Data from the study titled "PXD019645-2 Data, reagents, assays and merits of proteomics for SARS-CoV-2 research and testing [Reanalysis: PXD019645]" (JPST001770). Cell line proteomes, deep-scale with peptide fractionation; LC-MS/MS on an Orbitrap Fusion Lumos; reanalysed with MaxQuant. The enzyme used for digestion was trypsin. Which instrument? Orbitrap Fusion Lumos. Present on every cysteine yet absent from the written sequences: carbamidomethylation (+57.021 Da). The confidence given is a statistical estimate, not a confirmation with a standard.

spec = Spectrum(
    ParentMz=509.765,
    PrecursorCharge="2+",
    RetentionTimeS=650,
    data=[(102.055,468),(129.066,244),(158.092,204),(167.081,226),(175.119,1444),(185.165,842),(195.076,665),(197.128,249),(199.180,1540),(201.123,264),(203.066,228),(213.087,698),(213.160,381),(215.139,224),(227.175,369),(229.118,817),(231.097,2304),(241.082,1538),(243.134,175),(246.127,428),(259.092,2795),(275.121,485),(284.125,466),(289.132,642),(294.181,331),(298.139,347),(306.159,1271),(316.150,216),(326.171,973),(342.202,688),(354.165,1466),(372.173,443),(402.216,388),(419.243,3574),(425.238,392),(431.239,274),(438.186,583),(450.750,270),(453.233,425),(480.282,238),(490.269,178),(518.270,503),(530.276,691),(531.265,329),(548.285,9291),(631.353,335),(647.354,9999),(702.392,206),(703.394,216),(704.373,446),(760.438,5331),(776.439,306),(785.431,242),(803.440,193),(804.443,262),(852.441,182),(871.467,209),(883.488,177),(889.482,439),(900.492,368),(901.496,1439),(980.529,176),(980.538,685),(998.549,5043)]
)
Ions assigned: 647.35 y5, 548.29 y4, 760.44 y6, 419.24 y3, 259.09 b2, 231.10 a2, 241.08 b2-H2O, 354.17 b3-H2O, 175.12 y1, 306.16 y2, 185.17 IV-CO internal, 229.12 VE internal, 530.28 y4-H2O, 342.20 EIV internal, 289.13 y2-NH3, 102.06 a1, 372.17 b3, 889.48 y7, 453.23 b4-H2O, 402.22 y3-NH3, 213.16 IV internal, 201.12 VE-CO internal, 215.14 EI-CO internal, 871.47 y7-H2O, 158.09 y1-NH3, 243.13 EI internal
Putative peptide: EEIVELMR (99%)
Modifications: none | Calculated monoisotopic mass: 1017.5165 Da | Share of listed intensity explained: 69% | Backbone bonds with an ion: 7 of 7 | Residues the ladder does not order: none